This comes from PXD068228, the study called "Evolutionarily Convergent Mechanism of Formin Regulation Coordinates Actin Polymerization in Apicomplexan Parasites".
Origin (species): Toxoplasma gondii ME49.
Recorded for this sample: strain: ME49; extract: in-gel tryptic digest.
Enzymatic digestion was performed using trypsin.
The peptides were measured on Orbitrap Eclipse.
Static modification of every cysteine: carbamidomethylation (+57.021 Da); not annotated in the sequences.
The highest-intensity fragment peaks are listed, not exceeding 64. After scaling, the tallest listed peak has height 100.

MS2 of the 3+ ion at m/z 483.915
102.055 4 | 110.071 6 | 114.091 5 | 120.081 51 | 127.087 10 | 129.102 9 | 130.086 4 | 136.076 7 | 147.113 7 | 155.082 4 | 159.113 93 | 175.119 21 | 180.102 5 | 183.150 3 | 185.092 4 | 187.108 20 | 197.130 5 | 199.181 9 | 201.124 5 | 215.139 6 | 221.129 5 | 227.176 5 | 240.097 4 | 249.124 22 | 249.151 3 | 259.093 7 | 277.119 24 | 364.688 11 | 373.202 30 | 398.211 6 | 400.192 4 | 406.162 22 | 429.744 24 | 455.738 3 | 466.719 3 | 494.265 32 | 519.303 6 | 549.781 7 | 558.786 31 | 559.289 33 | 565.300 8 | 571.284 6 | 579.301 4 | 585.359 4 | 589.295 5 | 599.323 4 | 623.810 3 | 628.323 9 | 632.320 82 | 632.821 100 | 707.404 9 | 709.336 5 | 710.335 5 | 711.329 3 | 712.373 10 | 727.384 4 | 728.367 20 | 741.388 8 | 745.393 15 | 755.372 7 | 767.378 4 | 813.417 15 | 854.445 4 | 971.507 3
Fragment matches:
m/z 175.12: y1+
m/z 519.30: y4+
m/z 745.39: y6+
m/z 373.20: y6++
m/z 429.74: y7++
m/z 494.27: y8++
m/z 558.79: y9++
m/z 632.32: y10++
m/z 187.11: b2+
m/z 727.38: y6-H2O+
m/z 728.37: y6-NH3+
m/z 364.69: y6-NH3++
m/z 549.78: y9-H2O++
m/z 623.81: y10-NH3++
m/z 159.11: a2+
m/z 249.12: internal FE-CO
m/z 259.09: internal EE
m/z 277.12: internal FE
m/z 406.16: internal FEE
m/z 571.28: internal PESTR
m/z 102.06: immonium E
m/z 120.08: immonium F
m/z 559.29: y9++ 13C
m/z 632.82: y10++ 13C
Potential peptides:
- SVFEELPESTRR	99%
Mods: none; Calculated monoisotopic mass: 1448.7260 Da; Protein match: Pyrophosphate--fructose 6-phosphate 1-phosphotransferase (PFKII, A0A125YKV6); Protein's organism: Toxoplasma gondii; Precursor neutral mass: 1448.723 Da; Stretches of unproven order: S1-V2, P7-E8, S9-R11